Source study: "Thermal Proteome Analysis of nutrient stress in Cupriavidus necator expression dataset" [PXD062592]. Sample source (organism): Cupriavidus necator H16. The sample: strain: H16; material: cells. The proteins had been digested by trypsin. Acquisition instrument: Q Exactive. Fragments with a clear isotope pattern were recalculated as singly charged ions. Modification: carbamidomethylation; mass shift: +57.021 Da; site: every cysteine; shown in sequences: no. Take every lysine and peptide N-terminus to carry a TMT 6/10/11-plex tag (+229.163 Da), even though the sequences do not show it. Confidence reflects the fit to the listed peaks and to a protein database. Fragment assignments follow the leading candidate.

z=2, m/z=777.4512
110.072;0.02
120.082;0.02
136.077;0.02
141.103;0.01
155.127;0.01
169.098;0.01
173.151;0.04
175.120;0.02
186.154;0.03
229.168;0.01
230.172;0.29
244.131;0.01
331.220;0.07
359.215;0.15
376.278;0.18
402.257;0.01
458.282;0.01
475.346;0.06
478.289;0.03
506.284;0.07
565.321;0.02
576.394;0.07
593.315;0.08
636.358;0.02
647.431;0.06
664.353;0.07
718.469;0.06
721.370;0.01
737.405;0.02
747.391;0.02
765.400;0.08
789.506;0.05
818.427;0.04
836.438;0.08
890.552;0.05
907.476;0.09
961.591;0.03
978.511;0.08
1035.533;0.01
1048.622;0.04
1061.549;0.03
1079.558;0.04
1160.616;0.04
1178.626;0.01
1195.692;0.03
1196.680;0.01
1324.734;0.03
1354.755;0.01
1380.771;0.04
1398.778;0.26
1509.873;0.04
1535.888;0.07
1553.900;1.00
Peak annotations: 120.082 = Imm-F; 230.172 = whole tag; 244.131 = int(ATA); 331.220 = a1; 359.215 = b1; 376.278 = y1; 475.346 = y2; 478.289 = a2; 506.284 = b2; 565.321 = a3; 576.394 = y3; 593.315 = b3; 636.358 = a4; 647.431 = y4; 664.353 = b4; 718.469 = y5; 737.405 = a5; 747.391 = b5-H2O; 765.400 = b5; 789.506 = y6; 818.427 = b6-H2O; 836.438 = b6; 890.552 = y7; 907.476 = b7; 961.591 = y8; 978.511 = b8; 1048.622 = y9; 1061.549 = b9-H2O; 1079.558 = b9; 1160.616 = b10-H2O; 1178.626 = b10; 1195.692 = y10; 1553.900 = p
First choice: EFSATAAATVK, probability 0.99
Modifications: only the fixed ones
Chemical formula: C64[13C]8H118N14[15N]2O21
Backbone bonds with an ion: 10 of 10
Observed mass: 1552.888 Da
Residues the ladder does not order: none